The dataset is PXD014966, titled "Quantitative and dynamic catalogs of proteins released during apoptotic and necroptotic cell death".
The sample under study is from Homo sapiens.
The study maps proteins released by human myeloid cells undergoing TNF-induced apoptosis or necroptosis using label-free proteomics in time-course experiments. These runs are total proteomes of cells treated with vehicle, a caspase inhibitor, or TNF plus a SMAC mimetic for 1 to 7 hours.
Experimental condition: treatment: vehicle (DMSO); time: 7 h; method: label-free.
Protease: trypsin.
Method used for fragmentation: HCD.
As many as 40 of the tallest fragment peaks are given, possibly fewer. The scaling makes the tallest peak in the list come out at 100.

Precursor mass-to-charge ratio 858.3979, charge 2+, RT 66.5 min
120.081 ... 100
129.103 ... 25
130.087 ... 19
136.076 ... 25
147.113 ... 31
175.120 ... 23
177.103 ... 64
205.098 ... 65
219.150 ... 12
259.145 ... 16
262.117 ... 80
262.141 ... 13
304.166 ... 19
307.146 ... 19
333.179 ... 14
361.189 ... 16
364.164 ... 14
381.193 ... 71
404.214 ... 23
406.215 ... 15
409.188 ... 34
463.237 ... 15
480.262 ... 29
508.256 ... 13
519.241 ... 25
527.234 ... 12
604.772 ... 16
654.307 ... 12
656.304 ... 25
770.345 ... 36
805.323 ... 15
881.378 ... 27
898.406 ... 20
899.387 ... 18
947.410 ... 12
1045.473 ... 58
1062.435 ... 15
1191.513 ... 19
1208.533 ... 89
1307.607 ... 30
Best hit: GFGFVYFQNHDAADK
P(correct): 0.99
Cleavages seen: 13 of 14
Taxon: Homo sapiens
Precursor neutral mass: 1714.781 Da
Fragment matches: y1+ at 147.11; y2+ at 262.14; y3+ at 333.18; y4+ at 404.21; y5+ at 519.24; y6+ at 656.30; y7+ at 770.35; y8+ at 898.41; y9+ at 1045.47; y10+ at 1208.53; y10++ at 604.77; y11+ at 1307.61; y11++ at 654.31; b2+ at 205.10; b3+ at 262.12; b4+ at 409.19; b5+ at 508.26; y1-H2O+ at 129.10; y1-NH3+ at 130.09; y8-NH3+ at 881.38; y10-NH3+ at 1191.51; a2+ at 177.10; a4+ at 381.19; a5+ at 480.26; int. GFV at 304.17; int. FQNH at 527.23; immonium F at 120.08; immonium Y at 136.08